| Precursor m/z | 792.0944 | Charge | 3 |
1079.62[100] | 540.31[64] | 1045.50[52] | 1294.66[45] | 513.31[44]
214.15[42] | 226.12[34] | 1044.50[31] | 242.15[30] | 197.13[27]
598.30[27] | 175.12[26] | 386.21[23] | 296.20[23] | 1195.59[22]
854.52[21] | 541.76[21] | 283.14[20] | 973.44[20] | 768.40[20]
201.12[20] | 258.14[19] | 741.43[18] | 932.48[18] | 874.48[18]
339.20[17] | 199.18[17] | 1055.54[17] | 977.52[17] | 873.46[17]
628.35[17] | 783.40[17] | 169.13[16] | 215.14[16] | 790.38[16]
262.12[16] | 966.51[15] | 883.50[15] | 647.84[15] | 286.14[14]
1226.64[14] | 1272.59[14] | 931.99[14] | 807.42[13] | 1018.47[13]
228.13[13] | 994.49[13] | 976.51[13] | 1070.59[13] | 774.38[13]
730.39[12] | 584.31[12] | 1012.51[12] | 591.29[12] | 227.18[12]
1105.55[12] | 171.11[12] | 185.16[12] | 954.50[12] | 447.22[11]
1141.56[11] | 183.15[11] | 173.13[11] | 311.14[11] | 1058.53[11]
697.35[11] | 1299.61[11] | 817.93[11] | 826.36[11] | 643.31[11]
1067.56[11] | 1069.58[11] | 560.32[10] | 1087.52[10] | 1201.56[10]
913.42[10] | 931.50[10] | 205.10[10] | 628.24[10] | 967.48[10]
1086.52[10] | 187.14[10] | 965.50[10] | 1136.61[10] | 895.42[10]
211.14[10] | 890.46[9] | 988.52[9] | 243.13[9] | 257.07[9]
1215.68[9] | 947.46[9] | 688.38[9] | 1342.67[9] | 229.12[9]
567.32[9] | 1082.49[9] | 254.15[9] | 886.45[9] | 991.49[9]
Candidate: VHKETSGLDDLVPQLIDPIAGR as its M+1 isotope - highly likely
Molecular formula: C104H173N29O34 | Explained intensity: 32% | Backbone bonds with an ion: 9 of 21 | Precursor neutral mass: 2373.261 Da (M+1 peak) | Order not fixed by the main ion series: V1-D9, P13-Q14, P18-G21
Interpreted peaks:
- y10+, 1079.62
- y10++, 540.31
- b12+, 1294.66
- y5+, 513.31
- internal-IAG, 242.15
- b11++, 598.30
- y1+, 175.12
- b11+, 1195.59
- y8+, 854.52
- b10++, 541.76
- internal-SGL, 258.14
- y7+, 741.43
- internal-PQL, 339.20
- y6+, 628.35
- b12++, 647.84
- internal-GLD, 286.14
- y18-NH3++, 931.99
- y18-H2O++, 931.50
- b9+, 967.48
- internal-PQLID, 567.32

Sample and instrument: The sample: organism: Synechococcus; treatment: cyanophage infection. The enzyme used for digestion was trypsin. These are HCD spectra acquired on Q Exactive.